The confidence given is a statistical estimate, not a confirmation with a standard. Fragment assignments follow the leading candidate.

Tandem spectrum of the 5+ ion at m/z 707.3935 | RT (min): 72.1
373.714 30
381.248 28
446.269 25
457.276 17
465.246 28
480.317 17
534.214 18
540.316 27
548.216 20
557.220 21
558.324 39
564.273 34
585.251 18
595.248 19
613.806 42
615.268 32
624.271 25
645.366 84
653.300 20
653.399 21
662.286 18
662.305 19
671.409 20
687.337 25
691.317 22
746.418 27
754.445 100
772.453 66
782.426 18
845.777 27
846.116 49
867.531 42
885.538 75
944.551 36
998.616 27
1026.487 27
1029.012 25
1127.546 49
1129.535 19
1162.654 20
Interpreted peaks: 754.445 (b7-18), 645.366 (y6), 885.538 (b8), 772.453 (b7), 846.116 (y23^3+i), 1127.546 (y10), 613.806 (y11^2), 867.531 (b8-18), 558.324 (b5), 564.273 (y10^2), 465.246 (int VHEV), 381.248 (int PLLG), 540.316 (b5-18), 845.777 (y23^3), 998.616 (b9), 1026.487 (y9), 446.269 (y4), 687.337 (y12^2), 653.399 (b6-18), 671.409 (b6), 782.426 (y7), 457.276 (b4), 480.317 (int PLLGV)
Proposed sequence: (cam)-LAKSTLTLIPLLGVHEVVFAFVTDEHAQGTLR, uncertain, 40%
Neutral mass: 3531.931 Da

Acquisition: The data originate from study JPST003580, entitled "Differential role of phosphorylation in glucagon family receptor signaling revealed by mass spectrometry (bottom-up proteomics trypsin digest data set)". The sample was obtained from Homo sapiens. Sample conditions: strain: FreeStyle 293-F; material: cells; treatment: vehicle (DMSO); time: 10 min. The peptides result from digestion with trypsin.